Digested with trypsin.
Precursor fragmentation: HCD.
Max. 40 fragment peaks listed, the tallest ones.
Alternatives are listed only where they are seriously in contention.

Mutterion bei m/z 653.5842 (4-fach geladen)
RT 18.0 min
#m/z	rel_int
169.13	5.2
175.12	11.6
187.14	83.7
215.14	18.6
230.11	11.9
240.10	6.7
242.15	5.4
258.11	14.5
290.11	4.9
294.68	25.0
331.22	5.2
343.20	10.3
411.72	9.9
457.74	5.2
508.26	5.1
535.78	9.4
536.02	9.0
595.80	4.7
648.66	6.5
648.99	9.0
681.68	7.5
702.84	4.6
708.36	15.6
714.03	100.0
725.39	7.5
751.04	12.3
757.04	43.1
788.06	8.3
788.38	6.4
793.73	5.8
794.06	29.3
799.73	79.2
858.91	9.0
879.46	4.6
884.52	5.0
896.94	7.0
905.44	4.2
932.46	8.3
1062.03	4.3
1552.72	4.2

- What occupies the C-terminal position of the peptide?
  R, arginine.

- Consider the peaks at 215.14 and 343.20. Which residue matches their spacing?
  The peaks are 128.06 apart, matching glutamine (Q) with residue mass 128.06.

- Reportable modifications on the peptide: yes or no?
  No modifications to list.

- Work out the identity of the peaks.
  175.12: y1
187.14: a2
215.14: b2
230.11: QT internal
240.10: QE-H2O internal
242.15: LQ internal
258.11: QE internal
294.68: y4(2+)
331.22: y2
343.20: b3
457.74: y7(2+)
508.26: y8(2+)
648.66: y18(3+)
648.99: y18(3+) M+1
681.68: y19(3+)
702.84: y12(2+)
714.03: y20(3+)
757.04: y21(3+)
799.73: y22(3+)
858.91: y16(2+)
1062.03: y20-NH3(2+)

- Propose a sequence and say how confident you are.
  TLQEPVARPSGASSSQTPNDKERR (prob. 0.99)